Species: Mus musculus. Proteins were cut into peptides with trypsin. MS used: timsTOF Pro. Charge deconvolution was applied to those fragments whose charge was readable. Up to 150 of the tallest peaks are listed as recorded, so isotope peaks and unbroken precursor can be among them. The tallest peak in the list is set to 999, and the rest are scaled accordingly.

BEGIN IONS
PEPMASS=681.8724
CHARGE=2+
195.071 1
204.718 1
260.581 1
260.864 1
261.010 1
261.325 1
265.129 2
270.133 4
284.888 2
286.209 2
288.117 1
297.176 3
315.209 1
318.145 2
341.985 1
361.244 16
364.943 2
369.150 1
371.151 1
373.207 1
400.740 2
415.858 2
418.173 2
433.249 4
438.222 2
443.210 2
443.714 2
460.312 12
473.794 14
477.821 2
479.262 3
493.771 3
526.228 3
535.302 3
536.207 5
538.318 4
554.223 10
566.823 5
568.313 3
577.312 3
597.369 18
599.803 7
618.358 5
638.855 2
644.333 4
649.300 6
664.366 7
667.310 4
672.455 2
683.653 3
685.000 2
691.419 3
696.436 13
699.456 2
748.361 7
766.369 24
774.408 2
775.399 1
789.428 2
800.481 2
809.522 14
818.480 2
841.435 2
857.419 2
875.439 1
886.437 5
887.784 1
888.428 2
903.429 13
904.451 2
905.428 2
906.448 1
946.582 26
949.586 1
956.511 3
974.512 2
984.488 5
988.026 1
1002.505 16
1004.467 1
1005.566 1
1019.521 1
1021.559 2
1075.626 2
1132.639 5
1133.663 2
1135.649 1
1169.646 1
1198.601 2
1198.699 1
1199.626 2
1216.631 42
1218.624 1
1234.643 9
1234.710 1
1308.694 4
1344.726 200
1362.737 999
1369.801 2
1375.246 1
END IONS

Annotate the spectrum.
b3+ (288.117); y2+ (361.244); b8-H2O++ (443.210); y3+ (460.312); y7++ (473.794); a5+ (526.228); b5-H2O+ (536.207); y8++ (538.318); b5+ (554.223); y9++ (566.823); y4+ (597.369); b6+ (667.310); y5+ (696.436); b7-H2O+ (748.361); b7+ (766.369); y6+ (809.522); a8+ (875.439); b8+ (903.429); y7+ (946.582); b9-H2O+ (984.488); b9+ (1002.505); y8+ (1075.626); y9+ (1132.639); b10+ (1216.631); p+ (1362.737)

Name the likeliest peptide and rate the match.
ETGEHLVHVK[+86.0368]K
Probability correct: 0.90

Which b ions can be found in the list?
b3, b5, b6, b7, b8, b9 and b10.